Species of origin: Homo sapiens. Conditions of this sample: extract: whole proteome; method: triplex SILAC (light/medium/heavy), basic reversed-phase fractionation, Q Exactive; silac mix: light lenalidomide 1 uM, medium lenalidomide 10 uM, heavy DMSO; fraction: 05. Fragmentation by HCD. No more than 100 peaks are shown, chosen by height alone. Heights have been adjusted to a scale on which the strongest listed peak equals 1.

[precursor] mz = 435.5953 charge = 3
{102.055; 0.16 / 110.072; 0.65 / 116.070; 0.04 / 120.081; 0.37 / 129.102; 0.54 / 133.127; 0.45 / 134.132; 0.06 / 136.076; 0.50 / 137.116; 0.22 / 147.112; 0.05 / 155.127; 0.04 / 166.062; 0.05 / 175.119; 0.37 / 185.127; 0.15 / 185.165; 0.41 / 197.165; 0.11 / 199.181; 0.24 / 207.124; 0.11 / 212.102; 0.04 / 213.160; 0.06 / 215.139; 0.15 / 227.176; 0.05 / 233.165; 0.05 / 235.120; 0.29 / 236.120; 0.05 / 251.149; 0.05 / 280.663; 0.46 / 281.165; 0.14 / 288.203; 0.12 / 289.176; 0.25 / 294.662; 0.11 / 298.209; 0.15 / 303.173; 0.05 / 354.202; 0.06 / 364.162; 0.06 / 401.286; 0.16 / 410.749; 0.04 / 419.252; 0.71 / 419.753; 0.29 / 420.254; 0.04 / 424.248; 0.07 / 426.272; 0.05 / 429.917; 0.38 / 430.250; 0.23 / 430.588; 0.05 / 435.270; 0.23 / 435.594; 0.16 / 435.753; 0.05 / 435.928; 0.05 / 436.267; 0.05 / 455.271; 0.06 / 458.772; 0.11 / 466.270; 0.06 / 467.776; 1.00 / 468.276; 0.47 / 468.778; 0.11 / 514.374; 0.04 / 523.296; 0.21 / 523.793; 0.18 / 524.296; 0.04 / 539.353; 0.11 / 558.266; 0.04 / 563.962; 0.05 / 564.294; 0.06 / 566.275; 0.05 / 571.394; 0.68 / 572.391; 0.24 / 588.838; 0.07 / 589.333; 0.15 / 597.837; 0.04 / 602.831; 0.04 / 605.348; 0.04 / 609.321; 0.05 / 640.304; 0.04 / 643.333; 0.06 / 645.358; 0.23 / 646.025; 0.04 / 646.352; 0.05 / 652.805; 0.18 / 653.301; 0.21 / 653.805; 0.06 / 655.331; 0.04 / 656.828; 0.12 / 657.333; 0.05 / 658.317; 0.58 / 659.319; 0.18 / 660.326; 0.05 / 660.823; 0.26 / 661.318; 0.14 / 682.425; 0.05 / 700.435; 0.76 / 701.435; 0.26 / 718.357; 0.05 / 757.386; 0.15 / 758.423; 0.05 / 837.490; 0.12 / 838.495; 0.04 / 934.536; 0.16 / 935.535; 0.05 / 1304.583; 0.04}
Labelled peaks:
175.119	y1
288.203	y2
401.286	y3
514.374	y4
571.394	y5
700.435	y6
837.490	y7
419.252	y7²⁺
934.536	y8
467.776	y8²⁺
588.838	y10²⁺
605.348	b5
303.173	b5²⁺
682.425	y6-H2O
458.772	y8-H2O²⁺
523.296	y9-H2O²⁺
354.202	b3-NH3
294.662	b5-NH3²⁺
429.917	precursor-NH3³⁺
435.594	precursor³⁺
199.181	int(LL-CO)
207.124	int(PH-CO)
227.176	int(LL)
235.120	int(PH)
364.162	int(EPH)
102.055	imm(E)
110.072	imm(H)
419.753	y7²⁺ iso1
420.254	y7²⁺ iso2
430.250	precursor-NH3³⁺ iso1
430.588	precursor-NH3³⁺ iso2
435.928	precursor³⁺ iso1
468.276	y8²⁺ iso1
468.778	y8²⁺ iso2
523.793	y9-H2O²⁺ iso1
524.296	y9-H2O²⁺ iso2
701.435	y6 iso1
838.495	y7 iso1
935.535	y8 iso1
Candidates:
- KLEPHEGLLLR - very high, 99%
PTMs: none | Chemical formula: C59H101N17O16 | Monoisotopic mass: 1303.7612 Da | Precursor mass error: +2.2 ppm | Matched intensity: 51% | Cleavages seen: 9 of 10